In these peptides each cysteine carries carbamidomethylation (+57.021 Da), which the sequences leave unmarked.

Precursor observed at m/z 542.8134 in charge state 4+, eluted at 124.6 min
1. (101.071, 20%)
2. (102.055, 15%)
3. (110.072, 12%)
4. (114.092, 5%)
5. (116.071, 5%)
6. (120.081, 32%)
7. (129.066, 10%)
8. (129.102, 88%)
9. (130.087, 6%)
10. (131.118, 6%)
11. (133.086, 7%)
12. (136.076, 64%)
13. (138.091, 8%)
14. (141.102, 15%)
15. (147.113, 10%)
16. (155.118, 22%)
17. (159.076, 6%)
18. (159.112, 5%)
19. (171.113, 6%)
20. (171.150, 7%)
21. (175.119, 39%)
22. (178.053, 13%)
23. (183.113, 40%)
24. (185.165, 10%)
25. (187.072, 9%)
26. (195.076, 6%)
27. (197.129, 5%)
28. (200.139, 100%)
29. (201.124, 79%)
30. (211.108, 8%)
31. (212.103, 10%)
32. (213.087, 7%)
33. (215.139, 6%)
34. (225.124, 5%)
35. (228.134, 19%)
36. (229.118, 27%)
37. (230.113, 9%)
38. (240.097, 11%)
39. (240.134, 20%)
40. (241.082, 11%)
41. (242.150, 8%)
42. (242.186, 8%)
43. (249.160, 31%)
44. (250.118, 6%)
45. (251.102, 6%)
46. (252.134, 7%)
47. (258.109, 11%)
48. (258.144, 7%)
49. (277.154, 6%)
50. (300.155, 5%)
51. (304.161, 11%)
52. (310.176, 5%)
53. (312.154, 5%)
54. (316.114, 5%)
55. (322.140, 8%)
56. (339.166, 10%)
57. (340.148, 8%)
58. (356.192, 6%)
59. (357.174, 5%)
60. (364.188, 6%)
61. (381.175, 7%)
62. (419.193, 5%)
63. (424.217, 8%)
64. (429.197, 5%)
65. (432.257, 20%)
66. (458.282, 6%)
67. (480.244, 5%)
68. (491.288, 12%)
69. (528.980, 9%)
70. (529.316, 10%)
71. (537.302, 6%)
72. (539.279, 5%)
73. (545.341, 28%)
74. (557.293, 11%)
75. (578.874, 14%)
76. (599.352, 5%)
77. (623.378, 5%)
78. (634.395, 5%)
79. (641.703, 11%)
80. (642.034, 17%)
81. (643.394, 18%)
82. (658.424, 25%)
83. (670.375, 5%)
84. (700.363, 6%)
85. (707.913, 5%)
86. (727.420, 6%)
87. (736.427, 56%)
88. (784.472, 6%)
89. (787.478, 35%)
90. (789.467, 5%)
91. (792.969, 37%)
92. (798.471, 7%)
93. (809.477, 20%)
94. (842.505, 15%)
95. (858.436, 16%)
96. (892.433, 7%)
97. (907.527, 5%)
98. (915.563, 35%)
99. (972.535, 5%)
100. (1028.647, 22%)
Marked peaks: y1 +R 175.119, y2 +E 304.161, y3 +K 432.257, y4 +L 545.341, y5 +I 658.424, y7 +KE 915.563, y7 2+ 458.282, y8 +L 1028.647, y9 2+ +K 578.874, y10 2+ +E 643.394, y11 2+ +E 707.913, y12 2+ +G 736.427, y12 3+ 491.288, y13 2+ +L 792.969, y13 3+ 528.980, y14 2+ +V 842.505, b2 +NL 228.134, b3 +Q 356.192, y10-H2O 2+ 634.395, y12-H2O 2+ 727.420, b2-NH3 211.108, b3-NH3 339.166, a2 200.139, LGE internal 300.155, GEE internal 316.114, QEV internal 357.174, LGEE internal 429.197, Q immonium 101.071, E immonium 102.055, y13 3+ isotope 529.316
Likeliest peptide: NLQEVLGEEKLKEILKER [firm]
Modifications: none; Formula: C95H166N26O31; Monoisotopic mass: 2167.2212 Da; Precursor error: +1.5 ppm; Share of listed intensity explained: 39%; Species: Homo sapiens; Observed mass: 2167.224 Da; Stretches of unproven order: N1-L2, K12-E13

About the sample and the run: Sample from Homo sapiens. Sample details: material: peripheral blood mononuclear cells; treatment: inflammatory stimulation; extract: nuclear proteins; method: Q Exactive LC-MS/MS. Cleavage enzyme: trypsin. Fragmentation method: HCD.